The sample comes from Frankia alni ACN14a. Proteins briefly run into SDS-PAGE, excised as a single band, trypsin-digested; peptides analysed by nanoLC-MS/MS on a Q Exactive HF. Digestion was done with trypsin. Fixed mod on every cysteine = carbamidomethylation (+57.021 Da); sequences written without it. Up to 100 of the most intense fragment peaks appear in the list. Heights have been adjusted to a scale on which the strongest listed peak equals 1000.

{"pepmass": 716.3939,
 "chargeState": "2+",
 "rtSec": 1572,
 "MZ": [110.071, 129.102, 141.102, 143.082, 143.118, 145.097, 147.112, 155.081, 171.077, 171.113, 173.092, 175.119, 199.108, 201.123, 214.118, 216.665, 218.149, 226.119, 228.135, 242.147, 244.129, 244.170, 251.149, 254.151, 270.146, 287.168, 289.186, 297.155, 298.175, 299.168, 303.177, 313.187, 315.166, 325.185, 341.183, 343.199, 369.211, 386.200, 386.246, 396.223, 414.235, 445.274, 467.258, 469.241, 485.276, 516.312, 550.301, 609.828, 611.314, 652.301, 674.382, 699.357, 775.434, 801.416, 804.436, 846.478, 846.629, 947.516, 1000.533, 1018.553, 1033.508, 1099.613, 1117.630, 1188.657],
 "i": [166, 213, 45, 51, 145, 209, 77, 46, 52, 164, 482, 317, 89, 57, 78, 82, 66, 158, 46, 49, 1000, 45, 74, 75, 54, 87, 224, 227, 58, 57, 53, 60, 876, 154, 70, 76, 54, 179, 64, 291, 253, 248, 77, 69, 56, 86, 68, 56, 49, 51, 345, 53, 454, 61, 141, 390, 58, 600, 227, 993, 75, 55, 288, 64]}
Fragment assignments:
y1 147.112
y2 218.149
y3 289.186
y5 445.274
y6 516.312
y8 674.382
y9 775.434
y10 846.478
y11 947.516
y12 1018.553
y13 1117.630
y14 1188.657
b2 173.092
b3 244.129
b4 315.166
b5 414.235
b6 485.276
y1-H2O 129.102
y2-NH3 201.123
y12-H2O 1000.533
y13-H2O 1099.613
y13-H2O++ 550.301
b2-H2O 155.081
b3-H2O 226.119
b4-H2O 297.155
b5-H2O 396.223
b6-H2O 467.258
a2 145.097
int. AA 143.082
int. AV-CO 143.118
int. AV 171.113
int. AAA 214.118
int. AGV 228.135
int. AAAV 313.187
int. AVAT 343.199
Sequence: TAAAVATATGTAGVAAK (prob. 0.99)
Molecular formula: C60H106N18O22
Calculated mass: 1430.7729 Da
Precursor mass error: +0.2 ppm
Matched intensity: 78%
Precursor neutral mass: 1430.773 Da
Order not fixed by the main ion series: T1-A2, G10-T11, G13-V14